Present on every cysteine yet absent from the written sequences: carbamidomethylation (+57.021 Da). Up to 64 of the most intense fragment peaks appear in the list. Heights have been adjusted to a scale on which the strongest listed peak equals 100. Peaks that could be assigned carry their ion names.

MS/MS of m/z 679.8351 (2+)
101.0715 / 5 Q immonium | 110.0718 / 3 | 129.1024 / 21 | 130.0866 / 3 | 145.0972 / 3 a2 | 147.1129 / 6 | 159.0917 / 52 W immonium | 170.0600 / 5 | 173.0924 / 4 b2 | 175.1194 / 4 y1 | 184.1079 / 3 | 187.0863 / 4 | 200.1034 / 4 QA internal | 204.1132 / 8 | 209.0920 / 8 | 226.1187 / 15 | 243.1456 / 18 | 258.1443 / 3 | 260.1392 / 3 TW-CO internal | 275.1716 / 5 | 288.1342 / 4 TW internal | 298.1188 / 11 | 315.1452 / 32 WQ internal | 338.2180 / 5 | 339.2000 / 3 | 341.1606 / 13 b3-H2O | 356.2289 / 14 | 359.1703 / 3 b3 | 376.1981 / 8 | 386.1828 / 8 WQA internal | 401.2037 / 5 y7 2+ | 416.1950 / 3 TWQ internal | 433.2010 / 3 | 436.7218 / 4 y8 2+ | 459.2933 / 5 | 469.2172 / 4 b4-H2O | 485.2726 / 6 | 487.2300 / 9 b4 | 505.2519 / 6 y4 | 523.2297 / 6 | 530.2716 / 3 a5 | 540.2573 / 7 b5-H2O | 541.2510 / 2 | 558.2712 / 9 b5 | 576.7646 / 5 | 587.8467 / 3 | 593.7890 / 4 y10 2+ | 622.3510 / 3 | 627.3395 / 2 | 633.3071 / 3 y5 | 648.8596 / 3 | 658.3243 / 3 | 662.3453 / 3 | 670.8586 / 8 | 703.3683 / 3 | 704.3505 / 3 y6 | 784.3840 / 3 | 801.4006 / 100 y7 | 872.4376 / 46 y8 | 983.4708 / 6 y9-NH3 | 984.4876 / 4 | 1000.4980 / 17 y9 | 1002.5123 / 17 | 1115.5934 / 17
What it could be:
* ATWQAPAQGSWR 0.99
Modifications: none
Theoretical neutral mass: 1357.6527 Da
Precursor mass error: +2.1 ppm
Intensity explained: 61%
Cleavages seen: 8 of 11
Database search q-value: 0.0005
Organism: Pristionchus pacificus
Precursor neutral mass: 1357.656 Da

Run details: Organisms in this study: Caenorhabditis briggsae and Pristionchus pacificus. Conditions of this sample: material: whole animals (gravid adults); genotype: wild type; treatment: IgG control (rabbit IgG); time: adult; extract: immunoprecipitation. Proteins were proteolysed with trypsin. Peptides were fragmented with HCD and the spectra were recorded on Q Exactive Plus.